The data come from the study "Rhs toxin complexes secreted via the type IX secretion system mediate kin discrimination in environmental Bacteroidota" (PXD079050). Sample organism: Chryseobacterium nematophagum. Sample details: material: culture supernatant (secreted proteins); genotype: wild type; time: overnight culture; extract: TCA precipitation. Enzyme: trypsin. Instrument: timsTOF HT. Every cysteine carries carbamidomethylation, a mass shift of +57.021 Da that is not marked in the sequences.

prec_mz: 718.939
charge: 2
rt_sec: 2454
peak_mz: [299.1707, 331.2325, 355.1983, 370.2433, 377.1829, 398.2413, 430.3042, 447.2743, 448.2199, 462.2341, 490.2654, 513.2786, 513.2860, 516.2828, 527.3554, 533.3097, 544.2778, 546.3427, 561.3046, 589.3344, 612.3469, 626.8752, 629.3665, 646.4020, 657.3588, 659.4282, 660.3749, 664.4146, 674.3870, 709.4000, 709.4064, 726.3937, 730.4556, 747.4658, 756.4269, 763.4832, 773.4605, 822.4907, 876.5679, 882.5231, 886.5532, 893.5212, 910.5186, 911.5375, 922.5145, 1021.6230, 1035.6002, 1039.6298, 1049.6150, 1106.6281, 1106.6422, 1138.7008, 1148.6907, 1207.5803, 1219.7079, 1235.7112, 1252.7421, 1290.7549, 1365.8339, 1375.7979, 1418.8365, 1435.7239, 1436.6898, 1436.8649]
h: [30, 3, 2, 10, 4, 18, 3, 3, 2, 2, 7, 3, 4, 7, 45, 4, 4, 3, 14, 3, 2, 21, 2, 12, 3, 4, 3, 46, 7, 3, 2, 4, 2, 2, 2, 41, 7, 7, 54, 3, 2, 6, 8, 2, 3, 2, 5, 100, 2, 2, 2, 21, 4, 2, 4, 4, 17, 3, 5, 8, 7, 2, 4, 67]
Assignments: y9+ = 1039.6298, p+ = 1436.8649, y8+ = 876.5679, y6+ = 664.4146, y5+ = 527.3554, y7+ = 763.4832, b3+ = 299.1707, y11++ = 626.8752, y10+ = 1138.7008, b4+ = 398.2413, y11+ = 1252.7421, b5+ = 561.3046, a4+ = 370.2433, b8+ = 910.5186, b6+ = 674.3870, internal-INVY = 490.2654, b7+ = 773.4605, y12+ = 1365.8339, b5-NH3+ = 544.2778, a5+ = 533.3097, b11+ = 1219.7079, internal-NVY = 377.1829, y11-NH3+ = 1235.7112, internal-YLVH = 513.2860, a8+ = 882.5231, internal-LVHP = 447.2743, y3+ = 331.2325, b6-NH3+ = 657.3588, y4+ = 430.3042, b12+ = 1290.7549, b7-NH3+ = 756.4269, b10+ = 1106.6422
Putative peptide: AINVYLVHPVIAK
Confidence in the match: 99%
Calculated mass: 1435.8551 Da
Backbone bonds with an ion: 12 of 12
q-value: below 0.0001
From protein: Gliding motility-associated C-terminal domain-containing protein (D1632_12900, A0A3M7L6Z6)
Location: 682-694
Observed mass: 1435.863 Da
Stretches of unproven order: none